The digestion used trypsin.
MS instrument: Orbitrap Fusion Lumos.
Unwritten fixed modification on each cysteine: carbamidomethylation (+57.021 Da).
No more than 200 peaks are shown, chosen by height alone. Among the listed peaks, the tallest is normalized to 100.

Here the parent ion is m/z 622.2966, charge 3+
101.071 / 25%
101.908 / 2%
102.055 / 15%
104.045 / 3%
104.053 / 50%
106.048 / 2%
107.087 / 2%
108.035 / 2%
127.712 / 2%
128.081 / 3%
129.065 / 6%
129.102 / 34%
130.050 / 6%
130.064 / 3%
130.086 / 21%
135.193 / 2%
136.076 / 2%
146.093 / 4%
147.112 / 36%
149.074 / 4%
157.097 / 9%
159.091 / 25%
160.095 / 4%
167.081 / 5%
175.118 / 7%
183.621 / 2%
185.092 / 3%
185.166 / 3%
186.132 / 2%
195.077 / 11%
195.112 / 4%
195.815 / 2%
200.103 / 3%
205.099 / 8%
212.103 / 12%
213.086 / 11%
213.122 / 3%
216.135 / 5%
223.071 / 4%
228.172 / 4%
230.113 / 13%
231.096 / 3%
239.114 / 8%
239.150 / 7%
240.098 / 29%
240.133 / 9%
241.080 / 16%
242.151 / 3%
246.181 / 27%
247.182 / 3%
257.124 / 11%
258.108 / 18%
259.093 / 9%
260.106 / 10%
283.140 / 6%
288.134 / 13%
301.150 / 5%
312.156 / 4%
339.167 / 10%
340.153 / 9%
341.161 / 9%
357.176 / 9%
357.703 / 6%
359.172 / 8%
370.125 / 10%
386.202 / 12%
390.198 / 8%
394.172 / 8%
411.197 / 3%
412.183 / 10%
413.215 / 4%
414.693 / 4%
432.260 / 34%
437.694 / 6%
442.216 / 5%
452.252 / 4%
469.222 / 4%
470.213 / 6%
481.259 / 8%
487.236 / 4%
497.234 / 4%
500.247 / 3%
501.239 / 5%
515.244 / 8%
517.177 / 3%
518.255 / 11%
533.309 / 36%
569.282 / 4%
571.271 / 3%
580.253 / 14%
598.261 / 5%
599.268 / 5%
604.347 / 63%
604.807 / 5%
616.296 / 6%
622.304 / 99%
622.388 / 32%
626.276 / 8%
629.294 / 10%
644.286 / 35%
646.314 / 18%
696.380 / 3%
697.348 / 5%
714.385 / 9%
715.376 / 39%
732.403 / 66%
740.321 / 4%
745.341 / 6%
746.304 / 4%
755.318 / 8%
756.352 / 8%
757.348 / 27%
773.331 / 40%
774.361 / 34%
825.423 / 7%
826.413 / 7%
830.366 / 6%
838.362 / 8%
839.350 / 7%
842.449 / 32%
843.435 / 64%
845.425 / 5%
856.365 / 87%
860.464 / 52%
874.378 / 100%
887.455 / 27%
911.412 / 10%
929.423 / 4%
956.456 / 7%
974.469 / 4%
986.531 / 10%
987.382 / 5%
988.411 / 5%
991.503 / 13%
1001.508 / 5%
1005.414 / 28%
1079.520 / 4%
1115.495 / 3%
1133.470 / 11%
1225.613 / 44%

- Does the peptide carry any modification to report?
  Negative.

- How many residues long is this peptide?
  15 amino acid residues.

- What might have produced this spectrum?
  KQEEEETMQQATWVK, 99%

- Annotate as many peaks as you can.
  874.378 [b7]; 856.365 [b7-H2O]; 732.403 [y6]; 843.435 [y7-NH3]; 604.347 [y5]; 860.464 [y7]; 104.053 [imm. M]; 773.331 [b6]; 715.376 [y6-NH3]; 147.112 [y1]; 533.309 [y4]; 644.286 [b5]; 129.102 [y1-H2O]; 432.260 [y3]; 842.449 [y7-H2O]; 240.098 [internal-QE-H2O]; 1005.414 [b8]; 246.181 [y2]; 159.091 [imm. W]; 101.071 [imm. Q]; 130.086 [y1-NH3]; 258.108 [internal-QE]; 241.080 [internal-EE-H2O]; 102.055 [imm. E]; 288.134 [internal-TW]; 991.503 [y8]; 230.113 [internal-QE-CO]; 386.202 [b3]; 213.086 [internal-ET-H2O]; 257.124 [internal-QQ]; 1133.470 [b9]; 260.106 [internal-MQ]; 341.161 [internal-ATW-H2O]; 714.385 [y6-H2O]; 240.133 [b2-NH3]; 259.093 [internal-EE]; 755.318 [b6-H2O]; 515.244 [b4]; 359.172 [internal-ATW]; 626.276 [b5-H2O]; 239.150 [b2-H2O]; 437.694 [b7++]; 616.296 [precursor-H2O+++]; 357.703 [y6-H2O++]; 283.140 [internal-QAT-H2O]; 301.150 [internal-QAT]; 974.469 [y8-NH3]; 497.234 [b4-H2O]; 160.095 [imm. W isotope]; 228.172 [y2-H2O]; 517.177 [internal-EEEE]; 200.103 [internal-QA]; 231.096 [internal-ET]; 185.092 [b3-NH3++]